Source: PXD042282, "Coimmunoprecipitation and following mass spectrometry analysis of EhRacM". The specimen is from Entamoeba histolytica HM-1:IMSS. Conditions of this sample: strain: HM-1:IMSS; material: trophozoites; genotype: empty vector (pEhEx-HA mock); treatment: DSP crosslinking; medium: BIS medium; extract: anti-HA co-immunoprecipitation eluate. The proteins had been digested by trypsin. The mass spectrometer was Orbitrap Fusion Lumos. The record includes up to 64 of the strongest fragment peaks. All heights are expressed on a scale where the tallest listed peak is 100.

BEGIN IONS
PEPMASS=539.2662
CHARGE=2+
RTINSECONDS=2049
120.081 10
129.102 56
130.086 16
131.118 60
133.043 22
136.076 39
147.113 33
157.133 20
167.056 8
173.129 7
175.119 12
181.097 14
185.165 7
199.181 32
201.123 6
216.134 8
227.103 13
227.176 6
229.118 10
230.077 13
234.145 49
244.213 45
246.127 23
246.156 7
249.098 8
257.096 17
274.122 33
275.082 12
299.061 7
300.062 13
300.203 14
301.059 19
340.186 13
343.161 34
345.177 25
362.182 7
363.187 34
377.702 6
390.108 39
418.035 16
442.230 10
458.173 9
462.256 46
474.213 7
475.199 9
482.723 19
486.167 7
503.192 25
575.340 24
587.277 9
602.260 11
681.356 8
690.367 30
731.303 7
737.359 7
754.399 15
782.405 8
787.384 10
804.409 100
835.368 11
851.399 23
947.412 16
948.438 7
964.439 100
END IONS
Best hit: IC[+57.0215]NDIVESK - near certain
PTMs: carbamidomethylation on C2 | Calculated mass: 1076.5172 Da | Matched intensity: 61% | Backbone bonds with an ion: 8 of 8 | Protein's organism: Entamoeba histolytica | Neutral mass: 1076.518 Da
Fragment assignments:
804.409,y(7)
964.439,y(8)
129.102,y(1)-H2O
234.145,y(2)
462.256,y(4)
390.108,internal C[+57.0215]ND
363.187,y(3)
343.161,internal NDI
147.113,y(1)
274.122,b(2)
690.367,y(6)
503.192,b(4)
345.177,y(3)-H2O
575.340,y(5)
246.127,a(2)
133.043,immonium C(cam)
482.723,y(8)++
130.086,y(1)-NH3
947.412,y(8)-NH3
230.077,internal ND
275.082,internal C[+57.0215]N
442.230,internal NDIV
229.118,internal DI
787.384,y(7)-NH3
475.199,a(4)
216.134,y(2)-H2O
474.213,y(8)-NH3++
486.167,b(4)-NH3
201.123,internal DI-CO